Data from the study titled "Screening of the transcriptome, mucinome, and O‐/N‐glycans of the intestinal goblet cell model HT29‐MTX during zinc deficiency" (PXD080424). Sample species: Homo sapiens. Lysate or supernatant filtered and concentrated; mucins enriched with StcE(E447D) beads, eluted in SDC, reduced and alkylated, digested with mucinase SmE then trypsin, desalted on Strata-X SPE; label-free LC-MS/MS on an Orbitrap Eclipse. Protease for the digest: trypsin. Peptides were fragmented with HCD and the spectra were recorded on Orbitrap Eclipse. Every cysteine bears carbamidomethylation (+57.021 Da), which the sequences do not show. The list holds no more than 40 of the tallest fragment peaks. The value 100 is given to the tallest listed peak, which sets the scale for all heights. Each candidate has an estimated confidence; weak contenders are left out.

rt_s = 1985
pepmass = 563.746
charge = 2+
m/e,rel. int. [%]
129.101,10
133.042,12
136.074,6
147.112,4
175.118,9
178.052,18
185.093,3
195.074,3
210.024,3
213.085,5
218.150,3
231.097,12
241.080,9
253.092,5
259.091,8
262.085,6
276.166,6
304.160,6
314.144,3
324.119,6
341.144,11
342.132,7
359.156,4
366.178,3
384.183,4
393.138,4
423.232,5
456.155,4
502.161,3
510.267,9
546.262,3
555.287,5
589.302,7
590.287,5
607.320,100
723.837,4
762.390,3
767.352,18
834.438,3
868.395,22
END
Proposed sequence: EETCPSFTR
ID confidence: very strong
Could also be: none found
Mods: only the fixed ones | Formula: C46H71N13O18S | Monoisotopic mass: 1125.4761 Da | Bonds covered: 7 of 8 | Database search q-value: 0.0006 | Organism: Homo sapiens | Observed mass: 1125.477 Da | Specificity: one end was not made by the enzyme
Ions assigned: Imm-C(cam) = 133.042; y1 = 175.118; PS internal = 185.093; a2 = 231.097; b2-H2O = 241.080; b2 = 259.091; TC internal = 262.085; y2 = 276.166; y5++ = 304.160; b3-H2O = 342.132; y6++ = 384.183; y3 = 423.232; b4-H2O = 502.161; y4 = 510.267; y5-H2O = 589.302; y5-NH3 = 590.287; y5 = 607.320; y6 = 767.352; y7 = 868.395